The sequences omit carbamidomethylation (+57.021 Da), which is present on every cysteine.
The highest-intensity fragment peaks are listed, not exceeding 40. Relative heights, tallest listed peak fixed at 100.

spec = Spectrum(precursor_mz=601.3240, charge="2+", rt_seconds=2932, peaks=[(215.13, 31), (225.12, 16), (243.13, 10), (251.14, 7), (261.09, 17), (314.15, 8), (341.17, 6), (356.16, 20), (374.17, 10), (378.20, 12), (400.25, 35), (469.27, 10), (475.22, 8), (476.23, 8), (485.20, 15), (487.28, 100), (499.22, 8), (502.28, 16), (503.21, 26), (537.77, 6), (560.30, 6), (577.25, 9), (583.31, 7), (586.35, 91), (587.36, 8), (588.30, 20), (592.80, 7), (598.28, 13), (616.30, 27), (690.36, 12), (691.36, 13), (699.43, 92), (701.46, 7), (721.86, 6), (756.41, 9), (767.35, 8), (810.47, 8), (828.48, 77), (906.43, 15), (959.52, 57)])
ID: EIMELVSPVGK 0.99
Formula: C53H92N12O17S
Monoisotopic mass: 1200.6424 Da
Precursor error: -7.5 ppm
Backbone bonds with an ion: 6 of 10
Observed mass: 1200.633 Da
Fragment matches: {"y4": 400.25, "y5": 487.28, "y6": 586.35, "y7": 699.43, "y8": 828.48, "y9": 959.52, "b2": 243.13, "b3": 374.17, "b4": 503.21, "b5": 616.30, "y5-18": 469.27, "y8-18": 810.47, "b2-18": 225.12, "b3-18": 356.16, "b4-18": 485.20, "b5-18": 598.28, "a4": 475.22, "a5": 588.30, "precursor-17^2": 592.80, "internal-ME": 261.09}

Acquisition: Peptides were generated by digestion with trypsin.